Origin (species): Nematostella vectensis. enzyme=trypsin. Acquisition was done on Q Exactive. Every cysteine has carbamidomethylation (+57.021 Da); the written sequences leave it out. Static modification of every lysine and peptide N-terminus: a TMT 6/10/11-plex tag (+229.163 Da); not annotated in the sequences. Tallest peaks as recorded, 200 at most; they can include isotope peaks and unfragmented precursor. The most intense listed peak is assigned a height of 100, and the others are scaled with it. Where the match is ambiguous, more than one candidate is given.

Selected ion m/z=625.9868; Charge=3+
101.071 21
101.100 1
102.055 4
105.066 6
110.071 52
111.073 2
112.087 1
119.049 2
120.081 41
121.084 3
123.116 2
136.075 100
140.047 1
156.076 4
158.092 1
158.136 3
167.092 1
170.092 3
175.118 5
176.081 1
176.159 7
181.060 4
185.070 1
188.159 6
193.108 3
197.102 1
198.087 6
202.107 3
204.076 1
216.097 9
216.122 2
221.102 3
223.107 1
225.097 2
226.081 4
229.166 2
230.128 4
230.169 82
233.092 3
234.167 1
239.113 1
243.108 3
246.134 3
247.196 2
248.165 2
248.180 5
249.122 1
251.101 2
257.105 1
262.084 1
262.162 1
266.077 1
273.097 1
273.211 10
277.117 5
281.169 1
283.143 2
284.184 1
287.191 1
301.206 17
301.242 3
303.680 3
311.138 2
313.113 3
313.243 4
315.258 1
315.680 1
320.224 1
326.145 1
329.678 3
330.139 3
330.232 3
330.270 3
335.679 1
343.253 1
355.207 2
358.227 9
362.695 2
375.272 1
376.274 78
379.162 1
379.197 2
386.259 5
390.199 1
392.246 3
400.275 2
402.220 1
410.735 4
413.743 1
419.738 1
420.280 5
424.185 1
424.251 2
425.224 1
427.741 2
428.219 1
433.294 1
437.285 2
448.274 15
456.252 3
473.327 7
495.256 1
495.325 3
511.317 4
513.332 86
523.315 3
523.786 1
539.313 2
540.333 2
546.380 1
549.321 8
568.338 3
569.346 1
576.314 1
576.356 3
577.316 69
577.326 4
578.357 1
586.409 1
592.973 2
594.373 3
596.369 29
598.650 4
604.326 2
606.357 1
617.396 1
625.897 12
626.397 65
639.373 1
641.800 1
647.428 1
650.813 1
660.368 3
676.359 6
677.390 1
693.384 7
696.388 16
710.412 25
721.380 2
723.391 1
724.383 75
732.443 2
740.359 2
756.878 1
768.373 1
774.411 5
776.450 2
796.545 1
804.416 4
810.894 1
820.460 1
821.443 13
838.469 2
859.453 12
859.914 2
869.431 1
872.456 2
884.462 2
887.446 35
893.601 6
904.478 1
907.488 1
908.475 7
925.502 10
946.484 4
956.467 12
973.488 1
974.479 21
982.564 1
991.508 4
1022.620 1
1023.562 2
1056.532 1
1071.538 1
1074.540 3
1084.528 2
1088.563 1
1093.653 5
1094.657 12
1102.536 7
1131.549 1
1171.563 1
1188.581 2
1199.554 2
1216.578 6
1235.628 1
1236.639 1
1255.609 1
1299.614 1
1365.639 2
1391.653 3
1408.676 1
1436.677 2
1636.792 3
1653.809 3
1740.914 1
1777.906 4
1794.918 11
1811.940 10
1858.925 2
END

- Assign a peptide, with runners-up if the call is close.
  AFEFYSQNM[+15.9949]HK
P(correct): 99%
Other possibilities: none close

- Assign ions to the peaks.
  101.07 [Q immonium], 102.06 [E immonium], 110.07 [H immonium], 111.07 [H immonium+i], 120.08 [F immonium], 121.08 [F immonium+i], 136.08 [Y immonium], 198.09 [internal SQ-H2O], 216.10 [internal SQ], 223.11 [internal YS-CO], 230.17 [tag ion], 233.09 [internal YS-H2O], 243.11 [internal QN], 249.12 [internal FE-CO], 251.10 [internal YS], 262.08 [internal NM[+15.9949]], 273.21 [a1], 277.12 [internal FE], 283.14 [internal FY-CO], 301.21 [b1], 311.14 [internal FY], 330.14 [internal SQN], 376.27 [y1], 379.16 [internal YSQ], 379.20 [y4-NH3^2], 420.28 [a2], 424.19 [internal FEF], 448.27 [b2], 495.26 [y6^2], 495.33 [y2-H2O], 513.33 [y2], 549.32 [a3], 577.32 [b3], 596.37 [y3-CH4SO], 641.80 [y8-NH3^2], 660.37 [y3], 696.39 [a4], 710.41 [y4-CH4SO], 724.38 [b4], 774.41 [y4], 838.47 [y5-CH4SO], 859.45 [a5], 869.43 [b5-H2O], 887.45 [b5], 925.50 [y6-CH4SO], 946.48 [a6], 956.47 [b6-H2O], 974.48 [b6], 1074.54 [a7], 1084.53 [b7-H2O], 1088.56 [y7-CH4SO], 1102.54 [b7], 1188.58 [a8], 1199.55 [b8-NH3], 1216.58 [b8], 1235.63 [y8-CH4SO], 1236.64 [y8-CH4SO+i], 1299.61 [b9-CH4SO], 1436.68 [b10-CH4SO]